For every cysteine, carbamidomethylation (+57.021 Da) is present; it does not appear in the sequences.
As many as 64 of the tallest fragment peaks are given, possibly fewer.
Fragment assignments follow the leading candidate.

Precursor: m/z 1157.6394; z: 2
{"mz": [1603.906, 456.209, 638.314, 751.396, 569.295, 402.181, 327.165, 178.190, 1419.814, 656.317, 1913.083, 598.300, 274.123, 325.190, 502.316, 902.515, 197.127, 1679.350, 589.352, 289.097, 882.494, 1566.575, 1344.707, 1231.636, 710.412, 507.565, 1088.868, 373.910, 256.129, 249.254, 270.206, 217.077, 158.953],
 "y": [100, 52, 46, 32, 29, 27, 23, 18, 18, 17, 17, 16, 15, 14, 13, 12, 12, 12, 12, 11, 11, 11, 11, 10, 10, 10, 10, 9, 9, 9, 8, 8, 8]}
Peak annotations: 1603.906 = y14 | 402.181 = b3 | 1419.814 = y12 | 1913.083 = y17 | 598.300 = b5 | 274.123 = b2 | 710.412 = y12++ | 256.129 = internal SPA
Best match: LCQPVLPSPACQLVLHQILK
Est. probability: 0.90
Theoretical neutral mass: 2313.2701 Da; Error: -2.5 ppm; Backbone bonds with an ion: 5 of 19; Source protein: Melanocyte protein PMEL (PMEL, P40967); Species: Homo sapiens; Measured neutral mass: 2313.264 Da; Stretches of unproven order: L1-C2, P4-V5, P7-S8, P9-K20

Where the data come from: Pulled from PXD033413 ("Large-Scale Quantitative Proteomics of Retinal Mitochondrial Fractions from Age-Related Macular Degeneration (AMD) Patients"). Source species: Homo sapiens. Experimental condition: material: retinal pigment epithelium, organelle-enriched fraction; clinical group: early AMD (Minnesota Grading System stage 2). Cleaved with trypsin. Spectra from Orbitrap Fusion Lumos.